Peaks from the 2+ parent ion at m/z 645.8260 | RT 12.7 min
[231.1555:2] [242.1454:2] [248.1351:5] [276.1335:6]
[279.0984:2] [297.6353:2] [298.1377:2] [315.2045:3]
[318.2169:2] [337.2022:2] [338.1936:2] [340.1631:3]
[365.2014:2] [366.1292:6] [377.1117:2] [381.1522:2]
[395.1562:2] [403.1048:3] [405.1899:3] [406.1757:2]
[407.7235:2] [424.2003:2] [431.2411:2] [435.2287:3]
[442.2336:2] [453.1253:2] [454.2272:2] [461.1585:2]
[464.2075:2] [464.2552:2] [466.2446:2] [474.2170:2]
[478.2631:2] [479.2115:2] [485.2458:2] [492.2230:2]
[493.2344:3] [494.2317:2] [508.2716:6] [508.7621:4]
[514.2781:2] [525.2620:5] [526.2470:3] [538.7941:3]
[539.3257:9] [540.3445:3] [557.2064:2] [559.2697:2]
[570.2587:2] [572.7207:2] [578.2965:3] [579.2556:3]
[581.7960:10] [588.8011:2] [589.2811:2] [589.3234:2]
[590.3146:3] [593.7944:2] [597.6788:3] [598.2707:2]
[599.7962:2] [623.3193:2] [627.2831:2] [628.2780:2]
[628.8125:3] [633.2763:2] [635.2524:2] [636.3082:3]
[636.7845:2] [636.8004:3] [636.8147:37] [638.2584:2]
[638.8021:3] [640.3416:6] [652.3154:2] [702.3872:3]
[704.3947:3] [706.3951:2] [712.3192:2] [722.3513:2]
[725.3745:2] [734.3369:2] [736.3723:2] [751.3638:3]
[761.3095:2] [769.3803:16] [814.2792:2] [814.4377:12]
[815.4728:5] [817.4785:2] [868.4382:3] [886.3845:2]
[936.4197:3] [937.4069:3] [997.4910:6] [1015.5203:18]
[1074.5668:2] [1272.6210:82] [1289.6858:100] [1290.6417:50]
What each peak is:
mz,ion
640.34,y(5)+
769.38,y(6)+
868.44,y(7)+
1015.52,y(8)+
581.80,y(9)++
276.13,b(2)+
623.32,y(5)-NH3+
751.36,y(6)-H2O+
405.19,b(3)-H2O+
406.18,b(3)-NH3+
997.49,b(8)-H2O+
248.14,a(2)+
636.81,parent-H2O++
1290.64,parent+
381.15,int EHN
494.23,int EHNI
Possible sequences:
#1 QFFVEHNIEK [very high, 99%]
PTMs: none | Monoisotopic mass: 1289.6404 Da | Explained intensity: 30% | Protein: Serine/threonine-protein kinase TOR1 (TOR1, P35169) | Position in protein: 1974-1983 | Taxon: Saccharomyces cerevisiae | Observed mass: 1289.637 Da | Stretches of unproven order: H6-K10

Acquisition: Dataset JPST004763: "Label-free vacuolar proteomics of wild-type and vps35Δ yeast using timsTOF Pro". The sample material stems from Saccharomyces cerevisiae. Sample details: strain: BY4741; material: isolated vacuoles; genotype: vps35 deletion; time: stationary phase. The digestion used trypsin. The experiment used timsTOF Pro as its mass spectrometer.